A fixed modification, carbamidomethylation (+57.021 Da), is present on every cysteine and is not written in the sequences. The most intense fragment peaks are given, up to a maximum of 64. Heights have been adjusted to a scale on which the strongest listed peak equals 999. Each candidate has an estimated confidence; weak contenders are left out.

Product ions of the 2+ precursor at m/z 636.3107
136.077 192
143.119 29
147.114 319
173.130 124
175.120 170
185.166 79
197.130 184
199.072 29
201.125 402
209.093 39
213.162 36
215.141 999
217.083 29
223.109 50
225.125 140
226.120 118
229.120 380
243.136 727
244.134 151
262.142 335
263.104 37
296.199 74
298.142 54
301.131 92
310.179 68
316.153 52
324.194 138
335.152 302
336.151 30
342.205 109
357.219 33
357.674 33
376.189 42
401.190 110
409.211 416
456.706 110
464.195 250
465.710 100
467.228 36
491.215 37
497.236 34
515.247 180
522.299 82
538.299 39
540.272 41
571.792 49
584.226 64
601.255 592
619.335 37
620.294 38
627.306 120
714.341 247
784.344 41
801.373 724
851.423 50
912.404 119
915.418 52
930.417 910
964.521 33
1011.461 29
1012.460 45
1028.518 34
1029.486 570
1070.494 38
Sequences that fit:
1. ELVESLHECR, 0.99
PTMs: only the fixed ones
Formula: C52H86N16O19S
Calculated mass: 1270.5976 Da
Mass error: +7.3 ppm
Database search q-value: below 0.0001
Protein match: 26S proteasome non-ATPase regulatory subunit 6 (101735567, A0A8R1WN58)
Location: 247-256
Taxon: Bombyx mori
Precursor neutral mass: 1270.607 Da
Stretches of unproven order: none
Fragment ions:
SL-CO internal: 173.130
y1: 175.120
LV-CO internal: 185.166
ES-H2O internal: 199.072
SL internal: 201.125
LV internal: 213.162
a2: 215.141
ES internal: 217.083
b2-H2O: 225.125
VE internal: 229.120
b2: 243.136
VES-H2O internal: 298.142
VES internal: 316.153
b3-H2O: 324.194
y2: 335.152
b3: 342.205
y5++: 357.674
y6++: 401.190
y7-H2O++: 456.706
y3: 464.195
y7++: 465.710
ESLH internal: 467.228
y8++: 515.247
b5-H2O: 540.272
y9++: 571.792
y4-NH3: 584.226
y4: 601.255
precursor-H2O++: 627.306
y5: 714.341
y6-NH3: 784.344
y6: 801.373
y7-H2O: 912.404
y7: 930.417
y8-NH3: 1012.460
y8: 1029.486

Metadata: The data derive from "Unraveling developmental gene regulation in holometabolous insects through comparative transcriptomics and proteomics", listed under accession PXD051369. This one is from Bombyx mori. Conditions of this sample: material: whole animal; time: egg, freshly laid (white); stage: egg. The peptides result from digestion with trypsin. Run on Orbitrap Exploris 480, fragmented with HCD.